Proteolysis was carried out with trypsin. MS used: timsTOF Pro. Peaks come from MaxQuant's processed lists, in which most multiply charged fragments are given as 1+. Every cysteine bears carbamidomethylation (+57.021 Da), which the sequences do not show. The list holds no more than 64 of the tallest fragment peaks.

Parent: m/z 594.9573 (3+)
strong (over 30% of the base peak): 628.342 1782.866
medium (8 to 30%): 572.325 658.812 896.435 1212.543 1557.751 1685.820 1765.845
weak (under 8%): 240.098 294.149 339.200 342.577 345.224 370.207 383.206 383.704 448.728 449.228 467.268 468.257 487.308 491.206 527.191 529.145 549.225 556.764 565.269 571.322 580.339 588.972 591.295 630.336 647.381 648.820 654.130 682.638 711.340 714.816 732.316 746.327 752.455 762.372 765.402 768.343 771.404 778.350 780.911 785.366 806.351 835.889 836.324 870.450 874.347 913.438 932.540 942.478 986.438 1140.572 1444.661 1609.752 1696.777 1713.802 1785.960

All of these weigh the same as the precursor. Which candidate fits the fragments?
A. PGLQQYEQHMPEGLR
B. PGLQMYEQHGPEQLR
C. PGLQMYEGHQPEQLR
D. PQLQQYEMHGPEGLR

Candidate D. Matched b and y ions: 4 for A, 1 for B, 1 for C and 14 for D.

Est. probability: 99%
Fragment assignments:
1782.87  precursor
628.34  y6
1557.75  y13
658.81  y11++
896.44  y8
1212.54  b10
1685.82  y14
765.40  y7
1444.66  y12
345.22  y3
370.21  internal-QLQ
383.21  y7++
571.32  y5
448.73  y8++
339.20  b3
467.27  b4